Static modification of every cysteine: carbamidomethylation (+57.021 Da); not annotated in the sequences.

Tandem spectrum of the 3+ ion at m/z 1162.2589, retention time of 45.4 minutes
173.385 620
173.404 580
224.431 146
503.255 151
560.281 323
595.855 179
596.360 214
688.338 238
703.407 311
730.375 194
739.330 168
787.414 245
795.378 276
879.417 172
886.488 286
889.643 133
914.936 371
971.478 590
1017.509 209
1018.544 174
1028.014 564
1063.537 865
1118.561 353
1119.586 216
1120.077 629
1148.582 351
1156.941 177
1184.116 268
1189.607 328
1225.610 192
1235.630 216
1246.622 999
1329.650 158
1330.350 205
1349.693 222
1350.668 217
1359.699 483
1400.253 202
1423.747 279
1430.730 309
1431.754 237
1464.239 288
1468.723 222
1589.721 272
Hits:
  HAGTIGGSTAHGDGAADLPAALLALGATMVVQGPSGSR	fairly high
Modified residues: none
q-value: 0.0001
Organism: Ferrimicrobium acidiphilum
Observed mass: 3483.755 Da
Labelled peaks: y13 = 1246.622, b24²⁺ = 1063.537, b25²⁺ = 1120.077, b22²⁺ = 971.478, b23²⁺ = 1028.014, y14 = 1359.699, b21²⁺ = 914.936, y11 = 1118.561, b26²⁺ = 1148.582, y12 = 1189.607, y6 = 560.281, y15 = 1430.730, y9 = 886.488, b18²⁺ = 795.378, b18 = 1589.721, b27²⁺ = 1184.116, y8 = 787.414, y7 = 688.338, b30²⁺ = 1349.693, y10 = 1017.509, b28-H2O²⁺ = 1225.610, b20²⁺ = 879.417, y5 = 503.255

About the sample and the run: This one is from Ferrimicrobium acidiphilum DSM 19497. Sample conditions: run type: fraction series; strain: DSM 19497; material: cells; fraction: basic reverse phase fraction 06. The protease here was trypsin. Spectra were recorded on Orbitrap Fusion using HCD fragmentation.